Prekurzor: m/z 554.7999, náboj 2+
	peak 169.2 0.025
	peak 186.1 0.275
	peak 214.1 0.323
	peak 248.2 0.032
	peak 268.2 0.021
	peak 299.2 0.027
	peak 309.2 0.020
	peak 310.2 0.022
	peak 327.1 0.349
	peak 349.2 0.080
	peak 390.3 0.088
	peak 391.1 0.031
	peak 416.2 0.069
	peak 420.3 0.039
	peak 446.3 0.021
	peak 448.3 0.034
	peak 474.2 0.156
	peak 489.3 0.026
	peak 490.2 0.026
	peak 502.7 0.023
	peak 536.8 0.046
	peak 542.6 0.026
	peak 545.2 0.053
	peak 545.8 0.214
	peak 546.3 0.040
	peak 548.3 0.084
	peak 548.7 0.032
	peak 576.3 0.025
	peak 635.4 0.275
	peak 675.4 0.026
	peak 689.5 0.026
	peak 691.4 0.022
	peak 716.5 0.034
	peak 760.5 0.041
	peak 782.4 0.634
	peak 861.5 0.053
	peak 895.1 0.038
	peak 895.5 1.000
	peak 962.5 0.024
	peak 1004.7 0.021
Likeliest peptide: NVLFSQATTK
Match confidence: very high, 99%
Close rivals: -
Elemental formula: C49H81N13O16
Theoretical neutral mass: 1107.5924 Da
Backbone bonds with an ion: 8 of 9
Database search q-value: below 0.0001
Observed mass: 1107.585 Da
Peaks accounted for: y8 = 895.5 | y7 = 782.4 | b3 = 327.1 | b2 = 214.1 | y6 = 635.4 | a2 = 186.1 | precursor-H2O²⁺ = 545.8 | b4 = 474.2 | y5 = 548.3 | y3 = 349.2 | b8 = 861.5 | b7 = 760.5 | y4 = 420.3 | y8²⁺ = 448.3 | y2 = 248.2 | a3 = 299.2 | b6 = 689.5 | b9 = 962.5 | b3-NH3 = 310.2 | a4 = 446.3 | b3-H2O = 309.2

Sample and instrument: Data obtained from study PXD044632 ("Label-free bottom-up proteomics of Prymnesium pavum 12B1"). Species: Prymnesium parvum. Conditions of this sample: strain: 12B1; material: lyophilized cell pellet; extract: tryptic peptides (urea/SDS lysate). Protease: trypsin. These are CID spectra acquired on Orbitrap Fusion. Low-resolution MS/MS; allow 0.5 m/z on fragment masses.